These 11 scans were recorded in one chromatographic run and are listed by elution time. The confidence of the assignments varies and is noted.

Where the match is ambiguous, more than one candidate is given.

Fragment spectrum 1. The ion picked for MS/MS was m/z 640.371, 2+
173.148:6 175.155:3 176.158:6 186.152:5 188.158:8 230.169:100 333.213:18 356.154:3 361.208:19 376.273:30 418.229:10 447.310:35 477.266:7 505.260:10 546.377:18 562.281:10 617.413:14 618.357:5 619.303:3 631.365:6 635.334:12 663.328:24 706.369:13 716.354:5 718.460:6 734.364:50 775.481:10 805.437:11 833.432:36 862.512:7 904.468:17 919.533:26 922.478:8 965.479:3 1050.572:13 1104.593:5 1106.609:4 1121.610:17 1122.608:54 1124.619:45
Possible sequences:
- (tmt)-MGSGTAVAK(tmt): 99%
Share of listed intensity explained: 72%
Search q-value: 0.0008
Observed mass: 1278.727 Da
Annotated peaks: 230.17 cleaved tag, 734.36 b6, 833.43 b7, 447.31 y2, 376.27 y1, 919.53 y8, 663.33 b5, 361.21 b1, 333.21 a1, 546.38 y3, 904.47 b8, 617.41 y4, 706.37 a6, 635.33 a5, 805.44 a7, 775.48 y6, 505.26 b3, 562.28 b4, 418.23 b2, 477.27 a3, 862.51 y7, 718.46 y5, 631.37 prec-H2O^2+, 716.35 b6-H2O

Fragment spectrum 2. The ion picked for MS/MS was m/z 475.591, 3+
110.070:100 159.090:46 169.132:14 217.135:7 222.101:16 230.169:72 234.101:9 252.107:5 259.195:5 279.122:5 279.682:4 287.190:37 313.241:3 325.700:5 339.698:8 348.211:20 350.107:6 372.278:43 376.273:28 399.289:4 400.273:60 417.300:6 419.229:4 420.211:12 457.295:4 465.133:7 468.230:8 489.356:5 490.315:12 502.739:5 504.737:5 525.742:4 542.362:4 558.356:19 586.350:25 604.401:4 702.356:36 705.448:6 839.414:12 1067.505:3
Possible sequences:
- (tmt)-GIWHN(-nh3)DNK(tmt): 60%
Observed mass: 1423.751 Da
Annotated peaks: 110.07 immonium H, 230.17 cleaved tag, 400.27 b2, 159.09 immonium W, 372.28 a2, 287.19 b1, 702.36 y4, 376.27 y1, 586.35 b3, 558.36 a3, 839.41 y5, 490.32 y2, 420.21 y5^2+, 468.23 b6^2+, 350.11 int HN(-nh3)D, 504.74 y6-NH3^2+, 259.20 a1

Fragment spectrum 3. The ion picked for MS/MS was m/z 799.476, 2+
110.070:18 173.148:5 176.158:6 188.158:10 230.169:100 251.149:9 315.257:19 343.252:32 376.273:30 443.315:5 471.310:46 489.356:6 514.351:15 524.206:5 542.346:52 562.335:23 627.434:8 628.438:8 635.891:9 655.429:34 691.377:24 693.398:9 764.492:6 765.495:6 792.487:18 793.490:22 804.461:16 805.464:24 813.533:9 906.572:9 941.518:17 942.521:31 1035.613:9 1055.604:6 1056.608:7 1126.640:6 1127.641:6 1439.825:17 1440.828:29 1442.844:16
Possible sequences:
- (tmt)-LQAIHLEGEK(tmt) with an M+2 precursor: 99%
Share of listed intensity explained: 77%
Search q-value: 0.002
Observed mass: 1596.937 Da (M+2 peak)
Annotated peaks: 230.17 cleaved tag, 542.35 b3, 471.31 b2, 655.43 b4, 343.25 b1, 942.52 y6 isotope, 376.27 y1, 691.38 y4, 805.46 y5 isotope, 562.34 y3, 793.49 b5 isotope, 315.26 a1, 110.07 immonium H, 792.49 b5, 941.52 y6, 804.46 y5, 514.35 a3, 251.15 int IH, 628.44 a4 isotope, 627.43 a4, 765.50 a5 isotope, 764.49 a5, 443.32 a2

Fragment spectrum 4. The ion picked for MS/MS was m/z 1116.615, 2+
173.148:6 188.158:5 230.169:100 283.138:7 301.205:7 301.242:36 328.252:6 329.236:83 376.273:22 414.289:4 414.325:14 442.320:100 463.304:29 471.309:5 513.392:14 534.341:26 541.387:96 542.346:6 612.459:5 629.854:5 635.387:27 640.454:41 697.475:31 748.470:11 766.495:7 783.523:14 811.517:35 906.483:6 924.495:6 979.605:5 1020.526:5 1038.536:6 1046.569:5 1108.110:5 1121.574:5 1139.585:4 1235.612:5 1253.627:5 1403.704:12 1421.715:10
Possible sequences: no peptide assigned
Observed mass: 2231.215 Da

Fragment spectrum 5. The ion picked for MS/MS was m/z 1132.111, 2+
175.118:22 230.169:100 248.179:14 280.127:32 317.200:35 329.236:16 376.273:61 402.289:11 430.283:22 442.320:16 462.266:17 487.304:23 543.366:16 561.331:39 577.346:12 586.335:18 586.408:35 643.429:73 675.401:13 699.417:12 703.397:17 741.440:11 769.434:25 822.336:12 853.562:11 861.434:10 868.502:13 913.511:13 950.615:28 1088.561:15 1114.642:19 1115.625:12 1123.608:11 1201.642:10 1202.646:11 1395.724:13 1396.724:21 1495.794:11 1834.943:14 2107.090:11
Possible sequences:
- (tmt)-SLGPGQVGHLNLGQDVSSLR: 99%
Share of listed intensity explained: 47%
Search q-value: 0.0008
Observed mass: 2262.207 Da
Annotated peaks: 230.17 cleaved tag, 561.33 y5, 317.20 b1, 769.43 b6, 487.30 b3, 430.28 b2, 175.12 y1, 1396.72 y13 isotope, 462.27 y4, 1088.56 y10, 868.50 b7, 1395.72 y13, 1123.61 prec-NH3^2+, 402.29 a2, 741.44 a6, 1202.65 y11 isotope, 1201.64 y11, 861.43 y8

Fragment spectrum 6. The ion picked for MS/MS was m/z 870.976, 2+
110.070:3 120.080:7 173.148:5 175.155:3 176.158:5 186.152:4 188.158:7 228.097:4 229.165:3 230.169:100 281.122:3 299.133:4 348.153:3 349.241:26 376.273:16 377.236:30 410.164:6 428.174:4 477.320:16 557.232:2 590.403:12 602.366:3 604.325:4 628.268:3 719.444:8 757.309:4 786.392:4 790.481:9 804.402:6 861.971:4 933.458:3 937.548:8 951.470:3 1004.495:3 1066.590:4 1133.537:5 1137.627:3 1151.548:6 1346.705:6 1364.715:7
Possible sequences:
- (tmt)-FP(ox)NAEFAEITK(tmt): 75%
Observed mass: 1739.937 Da
Annotated peaks: 230.17 cleaved tag, 377.24 b1, 349.24 a1, 477.32 y2, 376.27 y1, 590.40 y3, 790.48 y5, 719.44 y4, 937.55 y6, 1364.72 y10, 120.08 immonium F, 804.40 b5, 1346.71 y10-H2O, 1151.55 b8, 1133.54 b8-H2O, 786.39 b5-H2O, 299.13 int P(ox)NA, 228.10 int P(ox)N, 1066.59 y7, 861.97 prec-H2O^2+, 428.17 int P(ox)NAE, 604.33 b3, 951.47 b6, 348.15 int AEF, 1004.50 b7-H2O, 933.46 b6-H2O, 1137.63 y8

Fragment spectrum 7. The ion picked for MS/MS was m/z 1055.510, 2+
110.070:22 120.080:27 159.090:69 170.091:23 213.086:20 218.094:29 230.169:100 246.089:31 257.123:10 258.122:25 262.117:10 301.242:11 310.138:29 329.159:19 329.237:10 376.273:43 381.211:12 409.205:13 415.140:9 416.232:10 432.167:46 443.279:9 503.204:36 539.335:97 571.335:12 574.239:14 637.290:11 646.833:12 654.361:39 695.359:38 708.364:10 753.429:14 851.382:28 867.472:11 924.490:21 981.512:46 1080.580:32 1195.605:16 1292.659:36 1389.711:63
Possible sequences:
- NMWAAFPPDVGGNVDYK(tmt): 99%
Share of listed intensity explained: 84%
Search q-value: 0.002
Observed mass: 2109.005 Da
Annotated peaks: 230.17 cleaved tag, 539.34 y2, 159.09 immonium W, 1389.71 y11, 432.17 b3, 981.51 y7, 376.27 y1, 654.36 y3, 695.36 y11^2+, 503.20 b4, 1292.66 y10, 1080.58 y8, 246.09 b2, 310.14 int PPD, 218.09 a2, 120.08 immonium F, 258.12 int WA, 924.49 y6, 213.09 int PD, 329.16 int WAA, 1195.61 y9, 753.43 y4, 574.24 b5, 409.21 int PPDV, 646.83 y10^2+, 867.47 y5, 415.14 b3-NH3

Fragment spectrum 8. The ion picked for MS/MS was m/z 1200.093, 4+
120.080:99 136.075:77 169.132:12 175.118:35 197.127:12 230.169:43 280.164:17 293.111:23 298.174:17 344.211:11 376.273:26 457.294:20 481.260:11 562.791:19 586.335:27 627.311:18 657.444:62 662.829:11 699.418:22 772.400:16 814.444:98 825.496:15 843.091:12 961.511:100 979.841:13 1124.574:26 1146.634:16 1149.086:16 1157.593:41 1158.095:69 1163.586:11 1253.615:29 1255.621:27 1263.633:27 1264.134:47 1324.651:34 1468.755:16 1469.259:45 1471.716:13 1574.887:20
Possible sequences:
- (tmt)-LNEIDFYEAFMEEPVTIPDK(tmt)PNSEEEIVSFVEEHRR with an M+1 precursor: 90%
Share of listed intensity explained: 77%
Observed mass: 4796.343 Da (M+1 peak)
Annotated peaks: 961.51 b6, 120.08 immonium F, 814.44 b5, 136.08 immonium Y, 1158.10 y17^2+ isotope, 1264.13 y19^2+ isotope, 1469.26 y23^2+ isotope, 230.17 cleaved tag, 1157.59 y17^2+, 175.12 y1, 1324.65 b9, 1253.62 b8, 1263.63 y19^2+, 586.34 b3, 1124.57 b7, 293.11 int YE, 699.42 b4, 457.29 b2, 280.16 int PVT-H2O, 298.17 int PVT, 1149.09 y17-NH3^2+, 1468.76 y23^2+, 1471.72 b10, 169.13 int PV-CO, 197.13 int PV

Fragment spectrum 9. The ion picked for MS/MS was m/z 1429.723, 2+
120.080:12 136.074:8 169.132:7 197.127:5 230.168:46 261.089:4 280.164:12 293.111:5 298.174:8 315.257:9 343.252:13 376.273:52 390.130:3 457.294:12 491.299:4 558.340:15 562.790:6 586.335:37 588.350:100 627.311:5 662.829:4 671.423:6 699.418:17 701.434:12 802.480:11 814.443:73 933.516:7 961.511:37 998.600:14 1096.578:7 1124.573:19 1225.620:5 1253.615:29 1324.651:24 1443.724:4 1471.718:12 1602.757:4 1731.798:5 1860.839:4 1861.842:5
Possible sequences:
- (tmt)-LNEIDFYEAFMEEPVTIPDK(tmt): 99%
Share of listed intensity explained: 98%
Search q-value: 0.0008
Observed mass: 2857.431 Da
Annotated peaks: 588.35 y3, 814.44 b5, 376.27 y1, 230.17 cleaved tag, 961.51 b6, 586.34 b3, 1253.62 b8, 1324.65 b9, 1124.57 b7, 699.42 b4, 558.34 a3, 998.60 y7, 343.25 b1, 701.43 y4, 120.08 immonium F, 1471.72 b10, 457.29 b2, 280.16 int PVT-H2O, 802.48 y5, 315.26 a1, 136.07 immonium Y, 298.17 int PVT, 1096.58 a7, 933.52 a6, 169.13 int PV-CO, 671.42 a4, 197.13 int PV, 1861.84 b13 isotope, 1225.62 a8, 293.11 int YE, 1731.80 b12, 491.30 y2, 1602.76 b11, 1860.84 b13, 261.09 int ME, 1443.72 a10, 390.13 int MEE

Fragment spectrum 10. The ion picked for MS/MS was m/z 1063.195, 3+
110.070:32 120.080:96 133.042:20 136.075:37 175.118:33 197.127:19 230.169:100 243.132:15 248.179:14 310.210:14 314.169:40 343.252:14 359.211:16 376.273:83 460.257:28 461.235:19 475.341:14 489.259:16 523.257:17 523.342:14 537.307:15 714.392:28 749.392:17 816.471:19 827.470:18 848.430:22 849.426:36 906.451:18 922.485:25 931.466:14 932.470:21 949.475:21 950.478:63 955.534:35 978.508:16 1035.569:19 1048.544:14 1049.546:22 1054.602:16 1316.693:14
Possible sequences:
- (tmt)-IQENIQVFDFQLSEEDMAAILSFNR with an M+1 precursor: 65%
- (tmt)-IQENLQVFDFQLSEEDMAAILSFNR with an M+1 precursor: 20%
I/L variants: identical fragment masses.
Observed mass: 3186.563 Da (M+1 peak)
Annotated peaks, assuming the first: 230.17 cleaved tag, 120.08 immonium F, 955.53 b6, 175.12 y1, 714.39 b4, 827.47 b5, 523.26 y4, 1054.60 b7, 343.25 b1, 1316.69 b9

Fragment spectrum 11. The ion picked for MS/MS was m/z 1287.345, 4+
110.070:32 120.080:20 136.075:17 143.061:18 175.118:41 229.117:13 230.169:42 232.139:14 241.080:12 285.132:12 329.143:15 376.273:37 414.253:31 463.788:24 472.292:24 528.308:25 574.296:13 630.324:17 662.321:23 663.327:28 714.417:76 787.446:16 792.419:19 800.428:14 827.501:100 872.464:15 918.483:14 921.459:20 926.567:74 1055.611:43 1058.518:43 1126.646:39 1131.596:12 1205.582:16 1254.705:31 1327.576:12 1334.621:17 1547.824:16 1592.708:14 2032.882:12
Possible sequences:
- (tmt)-IELELVEAQVEEAFEEEQFHEVQEYFEEEEFHEVEEFIR with an M+1 precursor: 90%
Share of listed intensity explained: 68%
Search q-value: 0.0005
Observed mass: 5145.351 Da (M+1 peak)
Annotated peaks: 827.50 b5, 714.42 b4, 926.57 b6, 1055.61 b7, 1058.52 y8, 230.17 cleaved tag, 175.12 y1, 1126.65 b8, 110.07 immonium H, 1254.71 b9, 472.29 b2, 921.46 y7, 120.08 immonium F, 792.42 y6, 1334.62 y10, 136.08 immonium Y, 1205.58 y9, 329.14 int EAQ, 1592.71 y12, 229.12 int VE, 285.13 int FH, 1327.58 y20^2+

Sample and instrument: Proteins were proteolysed with trypsin. Ion dissociation was performed by HCD.